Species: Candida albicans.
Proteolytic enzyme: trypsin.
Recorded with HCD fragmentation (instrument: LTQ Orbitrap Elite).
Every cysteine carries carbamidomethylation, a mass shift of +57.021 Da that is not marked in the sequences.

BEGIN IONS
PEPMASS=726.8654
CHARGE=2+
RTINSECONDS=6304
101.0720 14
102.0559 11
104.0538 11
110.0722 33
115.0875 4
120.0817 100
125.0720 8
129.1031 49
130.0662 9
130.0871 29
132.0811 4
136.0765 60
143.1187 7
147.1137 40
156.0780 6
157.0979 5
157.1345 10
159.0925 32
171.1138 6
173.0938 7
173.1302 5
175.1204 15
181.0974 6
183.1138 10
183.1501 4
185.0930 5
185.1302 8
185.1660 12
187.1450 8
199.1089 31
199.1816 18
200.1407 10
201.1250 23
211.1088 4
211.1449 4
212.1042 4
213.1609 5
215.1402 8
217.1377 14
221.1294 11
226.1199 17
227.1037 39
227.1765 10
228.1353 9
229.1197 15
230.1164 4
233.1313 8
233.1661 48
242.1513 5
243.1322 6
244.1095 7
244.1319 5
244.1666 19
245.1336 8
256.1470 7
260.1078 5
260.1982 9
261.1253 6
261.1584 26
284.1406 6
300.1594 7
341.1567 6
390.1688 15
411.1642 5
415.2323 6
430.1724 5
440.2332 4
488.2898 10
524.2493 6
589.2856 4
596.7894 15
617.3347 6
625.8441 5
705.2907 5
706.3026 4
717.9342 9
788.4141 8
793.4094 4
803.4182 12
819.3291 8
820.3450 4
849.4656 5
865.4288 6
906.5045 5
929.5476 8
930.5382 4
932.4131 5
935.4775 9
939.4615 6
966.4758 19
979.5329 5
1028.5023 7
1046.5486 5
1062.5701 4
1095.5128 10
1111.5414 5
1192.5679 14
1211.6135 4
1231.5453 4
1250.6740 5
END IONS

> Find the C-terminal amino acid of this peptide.
K (lysine).

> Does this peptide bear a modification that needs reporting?
No, none.

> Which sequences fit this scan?
FLPEYWENINK
P(correct): 0.99
Other contenders: none

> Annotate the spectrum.
147.1137 y1 +K; 488.2898 y4 +NIN; 617.3347 y5 +E; 803.4182 y6 +W; 966.4758 y7 +Y; 1095.5128 y8 +E; 596.7894 y9^2+ +P; 261.1584 b2 +FL; 1192.5679 b9; 129.1031 y1-18; 130.0871 y1-17; 244.1319 y2-17; 300.1594 y5-18^2+; 233.1661 a2; 390.1688 int. PEY; 430.1724 int. WEN; 705.2907 int. PEYWE; 102.0559 E immonium; 120.0817 F immonium; 136.0765 Y immonium; 159.0925 W immonium

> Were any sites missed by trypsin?
Missed sites: 0.

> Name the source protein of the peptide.
Mannan polymerase complex subunit MNN9 (MNN9, P53697), residues 103 to 113.

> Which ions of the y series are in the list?
y1, y4, y5, y6, y7, y8 and y9.